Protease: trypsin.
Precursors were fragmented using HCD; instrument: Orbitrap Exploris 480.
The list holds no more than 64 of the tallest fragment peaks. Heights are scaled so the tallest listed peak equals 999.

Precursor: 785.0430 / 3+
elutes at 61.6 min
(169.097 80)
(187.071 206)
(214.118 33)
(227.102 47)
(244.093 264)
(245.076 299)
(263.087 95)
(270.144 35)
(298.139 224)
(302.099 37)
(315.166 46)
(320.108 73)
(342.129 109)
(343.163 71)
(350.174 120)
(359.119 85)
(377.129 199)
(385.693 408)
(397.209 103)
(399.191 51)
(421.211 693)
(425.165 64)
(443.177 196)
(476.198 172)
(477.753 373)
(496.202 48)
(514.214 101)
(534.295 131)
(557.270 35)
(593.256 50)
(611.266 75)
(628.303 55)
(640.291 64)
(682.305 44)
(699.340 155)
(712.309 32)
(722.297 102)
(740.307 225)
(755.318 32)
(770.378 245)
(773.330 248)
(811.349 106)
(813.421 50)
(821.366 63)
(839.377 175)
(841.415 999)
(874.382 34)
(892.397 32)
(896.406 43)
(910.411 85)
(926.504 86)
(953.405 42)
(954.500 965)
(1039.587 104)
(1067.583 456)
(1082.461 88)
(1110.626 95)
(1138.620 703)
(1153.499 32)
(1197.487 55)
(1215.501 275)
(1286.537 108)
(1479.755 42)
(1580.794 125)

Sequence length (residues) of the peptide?
24 residues long.

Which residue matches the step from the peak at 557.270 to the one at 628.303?
The observed gap, 71.033, agrees with the residue mass of alanine (A), 71.037.

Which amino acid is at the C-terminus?
D (aspartate).

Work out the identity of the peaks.
169.097  AP internal
187.071  GE internal
214.118  AAA internal
227.102  PE internal
244.093  GGE internal
245.076  y2-H2O
263.087  y2
270.144  TPA internal
298.139  APE internal
302.099  y3-H2O
320.108  y3
342.129  PED internal
343.163  AEAA internal
350.174  b7++
359.119  y4-H2O
377.129  y4
385.693  b8++
397.209  PAEV internal
421.211  b9++
443.177  PEDT internal
476.198  y5
477.753  b10++
534.295  b11++
557.270  b5
611.266  PEDTPA internal
628.303  b6
699.340  b7
755.318  y8-H2O
770.378  b8
773.330  y8
813.421  a9
841.415  b9
874.382  y9
926.504  a10
954.500  b10
1039.587  a11
1067.583  b11
1110.626  a12
1138.620  b12
1197.487  y12-H2O
1215.501  y12
1286.537  y13
1479.755  b15
1580.794  b16

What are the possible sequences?
- RAEAEAAAALIAPEDTPAEVGGED (0.99)

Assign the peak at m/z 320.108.
That's y3 at m/z 320.108, in other words the last 3 residues (GED), charge 1+.